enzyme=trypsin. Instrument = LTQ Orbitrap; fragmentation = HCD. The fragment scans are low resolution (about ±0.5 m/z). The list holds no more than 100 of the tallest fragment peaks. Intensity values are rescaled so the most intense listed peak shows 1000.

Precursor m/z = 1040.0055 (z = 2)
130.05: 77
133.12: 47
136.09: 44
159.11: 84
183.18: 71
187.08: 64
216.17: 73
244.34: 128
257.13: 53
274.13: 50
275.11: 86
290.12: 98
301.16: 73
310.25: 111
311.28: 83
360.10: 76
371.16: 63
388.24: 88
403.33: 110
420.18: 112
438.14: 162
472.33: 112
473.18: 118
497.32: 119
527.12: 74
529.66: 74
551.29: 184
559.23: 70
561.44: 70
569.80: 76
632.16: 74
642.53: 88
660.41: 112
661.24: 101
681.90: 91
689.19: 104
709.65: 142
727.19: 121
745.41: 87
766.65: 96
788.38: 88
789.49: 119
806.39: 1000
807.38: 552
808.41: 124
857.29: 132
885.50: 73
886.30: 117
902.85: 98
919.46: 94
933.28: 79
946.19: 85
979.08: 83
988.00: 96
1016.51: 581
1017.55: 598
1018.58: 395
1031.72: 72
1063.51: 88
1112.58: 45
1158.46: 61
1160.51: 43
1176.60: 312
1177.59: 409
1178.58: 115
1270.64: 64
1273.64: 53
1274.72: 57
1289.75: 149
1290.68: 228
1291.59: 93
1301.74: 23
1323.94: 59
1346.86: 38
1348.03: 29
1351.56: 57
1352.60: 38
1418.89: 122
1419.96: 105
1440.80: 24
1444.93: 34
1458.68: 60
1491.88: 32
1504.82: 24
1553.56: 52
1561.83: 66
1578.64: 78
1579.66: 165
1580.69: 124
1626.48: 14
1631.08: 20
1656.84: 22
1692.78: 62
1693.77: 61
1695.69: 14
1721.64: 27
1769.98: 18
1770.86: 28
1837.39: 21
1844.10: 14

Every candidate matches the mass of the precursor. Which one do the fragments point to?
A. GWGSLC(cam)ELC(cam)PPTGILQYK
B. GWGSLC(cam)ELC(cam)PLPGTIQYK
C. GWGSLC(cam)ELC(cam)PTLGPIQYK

The answer is GWGSLC(cam)ELC(cam)PLPGTIQYK, option B.

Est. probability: 98%
Fragment ions: y7+ 806.39 | y9+ 1016.51 | y7+ M+1 807.38 | y10+ 1176.60 | y4+ 551.29 | y3+ 438.14 | y11+ 1289.75 | y6+ or y12++ 709.65 | b2+ 244.34 | y12+ 1418.89 | y7-NH3+ 789.49 | a5+ 473.18 | y3-H2O+ 420.18 | y2+ 310.25 | y12+ M+1 1419.96 | y8+ 919.46 | y7-H2O+ 788.38 | b9+ 1063.51 | b4+ 388.24 | Imm-W 159.11 | y13+ 1578.64 | y1-NH3+ 130.05 | a4+ 360.10 | b8-H2O+ 885.50 | b3+ 301.16 | a2+ 216.17 | y13-NH3+ 1561.83 | b4-NH3+ 371.16 | y10-H2O+ 1158.46 | b11+ 1273.64 | Imm-Y 136.09 | b10+ 1160.51 | b16+ 1769.98